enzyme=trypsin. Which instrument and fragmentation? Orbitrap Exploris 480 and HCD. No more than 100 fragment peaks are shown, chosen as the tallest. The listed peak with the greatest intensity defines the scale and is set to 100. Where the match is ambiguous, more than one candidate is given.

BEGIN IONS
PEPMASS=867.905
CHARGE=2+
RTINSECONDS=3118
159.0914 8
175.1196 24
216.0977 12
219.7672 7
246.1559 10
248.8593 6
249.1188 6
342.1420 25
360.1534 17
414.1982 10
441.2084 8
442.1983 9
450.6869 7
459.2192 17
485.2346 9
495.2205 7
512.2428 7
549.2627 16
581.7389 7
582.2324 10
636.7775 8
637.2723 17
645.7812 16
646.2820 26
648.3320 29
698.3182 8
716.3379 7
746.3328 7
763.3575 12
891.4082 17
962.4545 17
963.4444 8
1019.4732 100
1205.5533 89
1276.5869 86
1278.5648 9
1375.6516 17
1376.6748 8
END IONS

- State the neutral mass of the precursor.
  The neutral mass is 1733.795 Da, from (m/z − 1.00728) × 2.

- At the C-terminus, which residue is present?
  R = arginine.

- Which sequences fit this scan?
  SGSQVAWGAQDVSSEAR
Reliability: 0.99
Next best: none in contention

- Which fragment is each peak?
  159.09 -> W immonium; 175.12 -> y1; 216.10 -> int(SQ); 246.16 -> y2; 342.14 -> b4-H2O; 360.15 -> b4; 414.20 -> int(AQDV); 441.21 -> b5-H2O; 442.20 -> b5-NH3; 459.22 -> b5; 512.24 -> b6-H2O; 549.26 -> y5; 648.33 -> y6; 698.32 -> b7-H2O; 716.34 -> b7; 746.33 -> y7-NH3; 763.36 -> y7; 891.41 -> y8; 962.45 -> y9; 1019.47 -> y10; 1205.55 -> y11; 1276.59 -> y12; 1375.65 -> y13

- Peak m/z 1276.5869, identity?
  The m/z 1276.5869 peak is y12, meaning the last 12 residues (AWGAQDVSSEAR), charge 1+.

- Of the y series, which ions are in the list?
  y1, y2, y5, y6, y7, y8, y9, y10, y11, y12 and y13.

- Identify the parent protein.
  Triosephosphate isomerase (cbbJ2, Q1LPW5), residues 52 to 68.

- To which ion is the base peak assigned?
  mz=1019.4732; ion=y10; description=the last 10 residues (GAQDVSSEAR), charge 1+